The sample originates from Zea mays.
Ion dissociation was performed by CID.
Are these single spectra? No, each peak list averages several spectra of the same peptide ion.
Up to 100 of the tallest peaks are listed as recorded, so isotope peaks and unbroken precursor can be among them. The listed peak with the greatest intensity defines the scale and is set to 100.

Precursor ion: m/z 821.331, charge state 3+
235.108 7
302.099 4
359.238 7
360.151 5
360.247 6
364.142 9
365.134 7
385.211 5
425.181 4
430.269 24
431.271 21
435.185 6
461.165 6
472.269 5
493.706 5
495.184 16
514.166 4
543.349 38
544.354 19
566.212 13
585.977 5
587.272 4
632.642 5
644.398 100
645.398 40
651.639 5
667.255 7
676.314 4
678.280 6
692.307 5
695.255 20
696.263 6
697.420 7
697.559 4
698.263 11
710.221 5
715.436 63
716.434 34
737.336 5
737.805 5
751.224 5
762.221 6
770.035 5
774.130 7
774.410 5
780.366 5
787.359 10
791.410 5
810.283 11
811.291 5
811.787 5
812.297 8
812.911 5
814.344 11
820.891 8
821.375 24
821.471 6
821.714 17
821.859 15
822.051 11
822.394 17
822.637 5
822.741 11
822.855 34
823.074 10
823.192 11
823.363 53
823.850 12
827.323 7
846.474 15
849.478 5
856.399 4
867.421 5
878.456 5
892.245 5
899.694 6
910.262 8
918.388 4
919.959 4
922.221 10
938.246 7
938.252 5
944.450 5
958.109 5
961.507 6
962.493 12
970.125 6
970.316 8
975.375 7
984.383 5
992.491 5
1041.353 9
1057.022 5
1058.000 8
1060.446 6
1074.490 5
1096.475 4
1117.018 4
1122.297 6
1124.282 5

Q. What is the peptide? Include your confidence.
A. AYEMAEDC(+57.02)ADDDDDMATIAALR
How sure: 0.99

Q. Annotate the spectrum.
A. 235.108 (b2), 302.099 (internal ADD), 359.238 (y3), 364.142 (b3), 430.269 (y4), 461.165 (internal EMAE), 495.184 (b4), 543.349 (y5), 544.354 (y5 13C), 566.212 (b5), 587.272 (y11-H2O++), 644.398 (y6), 645.398 (y6 13C), 695.255 (b6), 696.263 (b6 13C), 697.420 (y7-H2O), 715.436 (y7), 716.434 (y7 13C), 737.805 (y14-H2O++), 810.283 (b7), 811.291 (b7 13C), 846.474 (y8), 944.450 (y9-NH3), 961.507 (y9), 970.316 (b8), 975.375 (y18-H2O++), 984.383 (y18++), 1041.353 (b9)

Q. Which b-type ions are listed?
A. b2, b3, b4, b5, b6, b7, b8 and b9.

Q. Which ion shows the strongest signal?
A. mz=644.398; ion=y6; description=the last 6 residues (TIAALR), charge 1+

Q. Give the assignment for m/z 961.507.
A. m/z 961.507 is y9: the last 9 residues (DMATIAALR), charge 1+.